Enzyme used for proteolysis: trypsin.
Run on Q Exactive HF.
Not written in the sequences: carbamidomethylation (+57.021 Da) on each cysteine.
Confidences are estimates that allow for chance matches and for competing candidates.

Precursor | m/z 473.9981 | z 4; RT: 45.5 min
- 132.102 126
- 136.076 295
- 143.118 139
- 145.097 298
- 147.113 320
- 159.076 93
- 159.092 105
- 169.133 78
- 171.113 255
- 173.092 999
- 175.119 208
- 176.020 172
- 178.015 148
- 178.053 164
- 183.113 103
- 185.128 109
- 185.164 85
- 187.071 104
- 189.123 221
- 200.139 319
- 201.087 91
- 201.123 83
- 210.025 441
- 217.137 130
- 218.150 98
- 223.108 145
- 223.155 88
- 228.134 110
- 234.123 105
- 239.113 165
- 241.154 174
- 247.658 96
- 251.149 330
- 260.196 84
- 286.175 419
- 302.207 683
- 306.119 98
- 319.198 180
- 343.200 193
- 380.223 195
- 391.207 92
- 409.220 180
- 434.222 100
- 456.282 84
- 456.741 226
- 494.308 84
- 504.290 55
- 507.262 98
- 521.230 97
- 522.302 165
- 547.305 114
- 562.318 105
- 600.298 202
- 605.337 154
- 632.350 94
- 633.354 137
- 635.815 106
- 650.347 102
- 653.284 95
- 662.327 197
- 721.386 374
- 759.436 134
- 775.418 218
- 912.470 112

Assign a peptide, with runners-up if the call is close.
LHTGLTADATHLDIDTAK - almost certain, 99%

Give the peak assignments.
147.113 -> y1, 200.139 -> y2-18, 201.123 -> y2-17, 218.150 -> y2, 223.155 -> a2, 251.149 -> b2, 286.175 -> LTA internal, 319.198 -> y3, 343.200 -> GLTA internal, 391.207 -> b4-18, 409.220 -> b4, 434.222 -> y4, 456.741 -> y8^2+, 494.308 -> a5, 504.290 -> b5-18, 507.262 -> y9^2+, 522.302 -> b5, 547.305 -> y5, 600.298 -> y11^2+, 605.337 -> b6-18, 635.815 -> y12^2+, 662.327 -> y6, 775.418 -> y7, 912.470 -> y8